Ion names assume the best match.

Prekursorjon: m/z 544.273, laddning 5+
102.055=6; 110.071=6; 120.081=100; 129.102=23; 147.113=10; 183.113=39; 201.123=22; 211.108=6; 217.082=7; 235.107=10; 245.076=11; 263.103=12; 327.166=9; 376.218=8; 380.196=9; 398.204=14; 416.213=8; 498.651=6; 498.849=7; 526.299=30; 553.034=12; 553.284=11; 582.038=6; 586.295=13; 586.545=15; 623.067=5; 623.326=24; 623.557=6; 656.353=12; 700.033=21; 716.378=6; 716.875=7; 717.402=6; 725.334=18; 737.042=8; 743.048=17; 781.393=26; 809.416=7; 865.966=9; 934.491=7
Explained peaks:
102.055 a1
110.071 immonium H
120.081 immonium F
129.102 y1-H2O
147.113 y1
201.123 a2
211.108 b2-H2O
217.082 internal DE-CO
235.107 internal FD-CO
245.076 internal DE
263.103 internal FD
380.196 internal HIE
498.651 y20^5
498.849 y20^5 iso1
623.326 y15+++
656.353 y16+++
700.033 y17+++
717.402 y6
743.048 y18+++
781.393 y19+++
809.416 y13++
865.966 y14++
934.491 y15++
Putative peptide: EVFDEMVHIEEEEKQKAEELKK
Reliability: 0.90
Chemical formula: C118H189N29O42S
Bonds covered: 10 of 21
Neutral mass: 2716.329 Da

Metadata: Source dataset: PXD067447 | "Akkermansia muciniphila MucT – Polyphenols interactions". The material is from Akkermansia muciniphila ATCC BAA-835. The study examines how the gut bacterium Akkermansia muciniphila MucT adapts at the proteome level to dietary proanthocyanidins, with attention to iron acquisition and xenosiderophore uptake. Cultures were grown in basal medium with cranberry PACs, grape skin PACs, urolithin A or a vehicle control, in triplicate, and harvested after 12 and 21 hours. The sample: strain: MucT (ATCC BAA-835); material: cells; medium: basal medium; treatment: vehicle control; time: 12 h. The sample was digested using trypsin. Precursors were fragmented using HCD; instrument: Orbitrap Exploris 480.